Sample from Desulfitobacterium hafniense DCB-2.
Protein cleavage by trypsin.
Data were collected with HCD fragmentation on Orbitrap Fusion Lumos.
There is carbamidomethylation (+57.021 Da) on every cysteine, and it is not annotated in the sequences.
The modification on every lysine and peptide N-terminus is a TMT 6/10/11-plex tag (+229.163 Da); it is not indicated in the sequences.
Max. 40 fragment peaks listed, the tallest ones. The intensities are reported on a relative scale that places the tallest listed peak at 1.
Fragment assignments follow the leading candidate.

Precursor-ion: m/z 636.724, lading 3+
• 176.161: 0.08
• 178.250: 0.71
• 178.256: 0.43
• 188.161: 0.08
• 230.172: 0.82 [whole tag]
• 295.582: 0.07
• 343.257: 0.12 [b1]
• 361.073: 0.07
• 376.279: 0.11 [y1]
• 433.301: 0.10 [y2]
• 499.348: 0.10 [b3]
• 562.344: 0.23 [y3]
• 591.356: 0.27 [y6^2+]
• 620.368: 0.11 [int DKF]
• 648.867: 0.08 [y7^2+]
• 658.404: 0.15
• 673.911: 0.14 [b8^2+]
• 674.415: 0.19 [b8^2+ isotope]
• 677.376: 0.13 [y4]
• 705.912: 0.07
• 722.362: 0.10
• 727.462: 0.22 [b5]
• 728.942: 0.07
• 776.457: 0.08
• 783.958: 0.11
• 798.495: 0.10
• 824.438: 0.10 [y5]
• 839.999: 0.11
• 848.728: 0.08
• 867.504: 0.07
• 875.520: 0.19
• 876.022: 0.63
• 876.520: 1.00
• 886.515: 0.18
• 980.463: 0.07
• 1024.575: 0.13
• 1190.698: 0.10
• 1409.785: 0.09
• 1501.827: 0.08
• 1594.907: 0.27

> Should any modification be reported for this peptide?
No modifications to list.

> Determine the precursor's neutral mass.
Neutral mass = 3 × (m/z − 1.00728) = 1907.150 Da.

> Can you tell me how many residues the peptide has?
Residue count: 11.

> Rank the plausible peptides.
LGVLDKFDEGK [near certain]

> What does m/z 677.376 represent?
The ion y4 gives the peak at m/z 677.376; it corresponds to the last 4 residues (DEGK), charge 1+.

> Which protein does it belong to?
Anaerobic dimethyl sulfoxide reductase, A subunit, DmsA/YnfE family (Dhaf_2563, B8FV81), residues 565 to 575.

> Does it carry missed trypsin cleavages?
Number missed: 1, directly after K6.